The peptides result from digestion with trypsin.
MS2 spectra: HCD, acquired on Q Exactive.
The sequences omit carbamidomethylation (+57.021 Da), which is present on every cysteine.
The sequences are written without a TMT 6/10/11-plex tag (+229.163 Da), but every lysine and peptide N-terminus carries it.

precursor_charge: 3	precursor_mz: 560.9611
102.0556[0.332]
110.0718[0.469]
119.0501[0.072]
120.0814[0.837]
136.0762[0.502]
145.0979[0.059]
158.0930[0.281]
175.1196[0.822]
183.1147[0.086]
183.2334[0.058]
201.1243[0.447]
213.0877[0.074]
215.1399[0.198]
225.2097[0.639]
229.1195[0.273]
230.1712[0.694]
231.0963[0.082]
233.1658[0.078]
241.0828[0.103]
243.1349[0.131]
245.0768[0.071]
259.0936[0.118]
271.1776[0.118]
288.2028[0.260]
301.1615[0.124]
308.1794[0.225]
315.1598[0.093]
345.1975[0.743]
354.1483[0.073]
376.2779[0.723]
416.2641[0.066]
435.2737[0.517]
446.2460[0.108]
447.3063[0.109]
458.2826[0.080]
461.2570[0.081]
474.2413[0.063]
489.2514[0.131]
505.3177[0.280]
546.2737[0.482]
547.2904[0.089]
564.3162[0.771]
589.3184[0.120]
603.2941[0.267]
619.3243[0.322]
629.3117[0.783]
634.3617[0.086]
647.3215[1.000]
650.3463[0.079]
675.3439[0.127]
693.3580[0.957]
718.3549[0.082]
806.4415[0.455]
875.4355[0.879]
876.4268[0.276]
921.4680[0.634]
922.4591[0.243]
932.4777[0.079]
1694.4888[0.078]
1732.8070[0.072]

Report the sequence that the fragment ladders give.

Precursor m/z 560.9611, charge 3+, neutral mass 1679.861 Da.

y series, C-terminal residue first, counted from water plus a proton (19.018):
y1 175.1196: +156.1018 = R
y2 288.2028: +113.0832 = L/I
y3 435.2737: +147.0709 = F
y4 564.3162: +129.0425 = E
y5 693.3580: +129.0418 = E
y6 806.4415: +113.0835 = L/I
y7 921.4680: +115.0265 = D
The last y ion falls 759.40 short of MH+, which corresponds to a stretch that the mass alone does not identify

b ladder from the N-terminus, baseline proton = 1.007:
b1 345.1975: +344.1902 = a gap consistent with D, after taking off the terminal +229.16
b3 489.2514: +144.0539 = tentatively G + S, order unknown
b4 546.2737: +57.0223 = G
b5 647.3215: +101.0478 = T
b7 875.4355: +228.1140 = tentatively D + L/I, or E + V, order unknown

b 647.3215 plus y 921.4680 differs from the neutral mass plus two protons by 113.09 = L/I

Putting the steps together: {344.1902}{144.0539}GTLDLEEFLR. This is not a full sequence. I and L are not distinguished.

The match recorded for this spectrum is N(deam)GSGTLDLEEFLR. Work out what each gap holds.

Gap 344.1902 -> (tmt)-N(deam) (344.190)
Gap 144.0539 -> GS (144.053)
Total: 1679.857 Da calculated, 1679.861 Da from the precursor.

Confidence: near certain, 99%
Peak identities: 175.1196 is y1, 288.2028 is y2, 435.2737 is y3, 564.3162 is y4, 693.3580 is y5, 806.4415 is y6, 921.4680 is y7, 345.1975 is b1, 489.2514 is b3, 546.2737 is b4, 647.3215 is b5, 875.4355 is b7, 158.0930 is y1-17, 271.1776 is y2-17, 547.2904 is y4-17, 675.3439 is y5-18, 629.3117 is b5-18, 461.2570 is a3, 619.3243 is a5, 201.1243 is LD-28 internal, 215.1399 is TL internal, 229.1195 is LD internal, 231.0963 is EE-28 internal, 241.0828 is EE-18 internal, 243.1349 is LE internal, 259.0936 is EE internal, 102.0556 is E immonium, 120.0814 is F immonium, 230.1712 is tag ion